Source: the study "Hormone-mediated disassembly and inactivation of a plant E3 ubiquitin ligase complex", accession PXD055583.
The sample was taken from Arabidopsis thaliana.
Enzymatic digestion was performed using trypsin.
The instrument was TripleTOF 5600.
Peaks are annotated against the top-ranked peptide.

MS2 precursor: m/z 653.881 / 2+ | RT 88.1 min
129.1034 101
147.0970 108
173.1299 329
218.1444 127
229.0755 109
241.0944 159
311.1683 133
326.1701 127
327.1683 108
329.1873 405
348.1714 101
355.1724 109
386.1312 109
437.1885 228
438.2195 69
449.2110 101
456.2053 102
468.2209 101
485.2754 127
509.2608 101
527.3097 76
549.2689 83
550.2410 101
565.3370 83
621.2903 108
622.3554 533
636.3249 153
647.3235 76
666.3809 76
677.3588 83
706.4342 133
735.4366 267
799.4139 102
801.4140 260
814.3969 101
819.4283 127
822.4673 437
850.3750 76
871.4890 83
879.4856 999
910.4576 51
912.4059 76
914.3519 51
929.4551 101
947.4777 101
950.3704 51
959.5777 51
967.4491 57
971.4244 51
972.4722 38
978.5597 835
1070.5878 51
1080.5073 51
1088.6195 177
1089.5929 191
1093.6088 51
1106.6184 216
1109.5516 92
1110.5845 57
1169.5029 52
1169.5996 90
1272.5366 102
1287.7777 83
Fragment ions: 129.1034 [y1-H2O+] | 173.1299 [a2+] | 311.1683 [b3-H2O+] | 329.1873 [b3+] | 485.2754 [b5+] | 565.3370 [y5+] | 622.3554 [y6+] | 735.4366 [y7+] | 822.4673 [y8+] | 879.4856 [y9+] | 978.5597 [y10+] | 1088.6195 [y11-H2O+] | 1089.5929 [b11+] | 1106.6184 [y11+]
Assignment: SLQVGSIGSFLAK
Confidence: 99%
PTMs: none | Matched intensity: 51% | Observed mass: 1305.747 Da